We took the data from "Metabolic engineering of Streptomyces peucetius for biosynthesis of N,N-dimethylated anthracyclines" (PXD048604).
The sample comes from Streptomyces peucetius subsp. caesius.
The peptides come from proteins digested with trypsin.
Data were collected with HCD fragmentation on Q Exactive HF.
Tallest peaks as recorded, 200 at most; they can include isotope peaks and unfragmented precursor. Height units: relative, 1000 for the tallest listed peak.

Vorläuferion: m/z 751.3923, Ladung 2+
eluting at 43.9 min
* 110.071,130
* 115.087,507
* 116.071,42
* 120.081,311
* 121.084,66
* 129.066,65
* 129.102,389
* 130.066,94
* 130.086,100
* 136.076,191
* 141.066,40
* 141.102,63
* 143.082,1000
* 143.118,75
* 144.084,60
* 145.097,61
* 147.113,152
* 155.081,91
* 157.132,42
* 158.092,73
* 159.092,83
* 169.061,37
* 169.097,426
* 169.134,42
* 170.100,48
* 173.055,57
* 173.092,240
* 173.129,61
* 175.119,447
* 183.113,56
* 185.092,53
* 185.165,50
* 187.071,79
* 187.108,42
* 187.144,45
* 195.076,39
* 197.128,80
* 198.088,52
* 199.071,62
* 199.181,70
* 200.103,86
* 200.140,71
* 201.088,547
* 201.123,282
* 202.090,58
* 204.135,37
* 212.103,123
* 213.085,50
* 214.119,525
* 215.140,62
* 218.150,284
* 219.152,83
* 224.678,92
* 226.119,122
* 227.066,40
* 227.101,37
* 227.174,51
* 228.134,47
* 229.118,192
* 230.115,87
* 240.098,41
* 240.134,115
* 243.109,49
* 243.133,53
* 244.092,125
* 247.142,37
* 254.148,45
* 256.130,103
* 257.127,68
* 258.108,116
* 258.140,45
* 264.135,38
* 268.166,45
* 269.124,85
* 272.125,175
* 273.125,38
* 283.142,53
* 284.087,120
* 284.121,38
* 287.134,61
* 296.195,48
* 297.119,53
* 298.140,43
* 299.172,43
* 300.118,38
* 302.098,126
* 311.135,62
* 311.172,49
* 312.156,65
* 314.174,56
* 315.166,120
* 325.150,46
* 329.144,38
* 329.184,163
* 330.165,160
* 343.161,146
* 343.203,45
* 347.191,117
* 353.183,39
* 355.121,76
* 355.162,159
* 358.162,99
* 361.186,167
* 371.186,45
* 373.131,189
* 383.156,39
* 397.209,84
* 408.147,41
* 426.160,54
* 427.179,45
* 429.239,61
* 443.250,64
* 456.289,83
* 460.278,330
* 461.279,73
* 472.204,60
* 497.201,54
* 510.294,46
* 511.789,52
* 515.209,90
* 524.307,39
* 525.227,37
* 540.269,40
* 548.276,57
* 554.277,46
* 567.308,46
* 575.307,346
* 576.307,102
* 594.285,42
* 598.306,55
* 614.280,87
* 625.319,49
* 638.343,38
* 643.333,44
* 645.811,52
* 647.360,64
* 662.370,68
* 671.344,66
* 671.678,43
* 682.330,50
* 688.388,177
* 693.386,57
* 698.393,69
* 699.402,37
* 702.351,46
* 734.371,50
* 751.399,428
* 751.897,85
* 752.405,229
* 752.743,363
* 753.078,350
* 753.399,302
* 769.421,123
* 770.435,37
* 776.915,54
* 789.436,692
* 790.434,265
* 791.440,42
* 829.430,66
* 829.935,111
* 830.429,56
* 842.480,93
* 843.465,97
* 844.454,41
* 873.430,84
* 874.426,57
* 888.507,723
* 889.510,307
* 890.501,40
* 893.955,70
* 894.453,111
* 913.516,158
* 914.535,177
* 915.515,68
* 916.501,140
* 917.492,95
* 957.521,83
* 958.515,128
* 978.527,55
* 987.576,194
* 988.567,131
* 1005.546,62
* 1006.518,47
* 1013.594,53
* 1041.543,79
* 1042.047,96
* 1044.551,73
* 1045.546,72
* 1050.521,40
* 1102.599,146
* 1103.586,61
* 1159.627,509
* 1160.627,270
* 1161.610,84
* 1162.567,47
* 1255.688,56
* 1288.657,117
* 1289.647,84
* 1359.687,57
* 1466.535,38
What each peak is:
ion	m/z
y(1)	147.113
y(2)	218.150
y(3)	347.191
y(4)	460.278
y(5)	575.307
y(6)	688.388
y(7)	789.436
y(8)	888.507
y(9)	987.576
y(10)	1102.599
y(11)	1159.627
y(12)	1288.657
y(13)	1359.687
b(2)	143.082
b(3)	214.119
b(4)	343.161
b(6)	515.209
b(7)	614.280
y(1)-H2O	129.102
y(1)-NH3	130.086
y(2)-H2O	200.140
y(2)-NH3	201.123
y(3)-H2O	329.184
y(3)-NH3	330.165
y(4)-NH3	443.250
y(13)-H2O^2	671.344
b(4)-H2O	325.150
b(6)-H2O	497.201
a(2)	115.087
a(4)	315.166
internal EG-H2O	169.061
internal GD	173.055
internal AE-CO	173.092
internal EG	187.071
internal TI-CO	187.144
internal TI-H2O	197.128
internal AE	201.088
internal TI	215.140
internal ID	229.118
internal AEG-H2O	240.098
internal LE	243.133
internal AEG	258.108
internal AAE	272.125
internal EGD-H2O	284.087
internal EGD	302.098
internal AAEG	329.144
internal DLE	358.162
b(2) M+1	144.084
internal AE M+1	202.090
y(2) M+1	219.152
y(4) M+1	461.279
y(5) M+1	576.307
y(7) M+1	790.434
y(7) M+2	791.440
y(8) M+1	889.510
y(11) M+1	1160.627
Leading candidate: AAAEGDVVTIDLEAK (99%)
Mods: none | Elemental formula: C64H108N16O25 | Precursor error: +1.9 ppm | Bonds covered: 13 of 14 | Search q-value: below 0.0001 | Precursor neutral mass: 1500.770 Da | Stretches of unproven order: none